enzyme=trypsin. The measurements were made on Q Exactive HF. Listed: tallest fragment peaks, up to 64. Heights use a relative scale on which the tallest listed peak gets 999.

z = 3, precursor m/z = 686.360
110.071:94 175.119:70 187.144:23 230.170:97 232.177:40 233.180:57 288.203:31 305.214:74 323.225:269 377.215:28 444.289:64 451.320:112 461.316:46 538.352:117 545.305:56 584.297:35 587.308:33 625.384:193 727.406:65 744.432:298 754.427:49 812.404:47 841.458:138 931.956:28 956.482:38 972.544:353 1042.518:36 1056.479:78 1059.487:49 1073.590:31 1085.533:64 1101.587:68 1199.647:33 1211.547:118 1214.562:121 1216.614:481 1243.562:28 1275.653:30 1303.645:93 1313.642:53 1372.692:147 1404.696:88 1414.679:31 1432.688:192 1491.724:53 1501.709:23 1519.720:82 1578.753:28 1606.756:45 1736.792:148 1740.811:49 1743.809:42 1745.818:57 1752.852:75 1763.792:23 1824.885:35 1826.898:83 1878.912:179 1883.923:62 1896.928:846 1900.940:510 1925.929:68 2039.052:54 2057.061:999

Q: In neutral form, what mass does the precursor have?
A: The neutral mass is 2056.058 Da, from (m/z − 1.00728) × 3.

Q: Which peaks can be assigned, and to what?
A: 305.214 is whole tag, 451.320 is y1, 461.316 is b1, 538.352 is y2, 625.384 is y3, 727.406 is b4-NH3, 744.432 is b4, 754.427 is y4, 841.458 is y5, 956.482 is y6, 972.544 is b6, 1073.590 is a7, 1085.533 is y7, 1101.587 is b7, 1216.614 is b8, 1275.653 is a9, 1303.645 is b9, 1313.642 is y9, 1404.696 is a10, 1414.679 is b10-H2O, 1432.688 is b10, 1491.724 is a11, 1501.709 is b11-H2O, 1519.720 is b11, 1578.753 is y12-H2O, 1606.756 is b12, 2057.061 is p

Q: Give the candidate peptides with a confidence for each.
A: [TMTpro]-RPADLDEDSESSK[TMTpro] (near certain, 99%)

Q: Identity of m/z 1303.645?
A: mz=1303.645; ion=b9; description=the first 9 residues (RPADLDEDS), charge 1+

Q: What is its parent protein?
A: FERM and PDZ domain-containing protein 4 (Frmpd3, A0A8I5ZZJ0), residues 1480 to 1492.

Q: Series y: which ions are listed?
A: y1, y2, y3, y4, y5, y6, y7 and y9.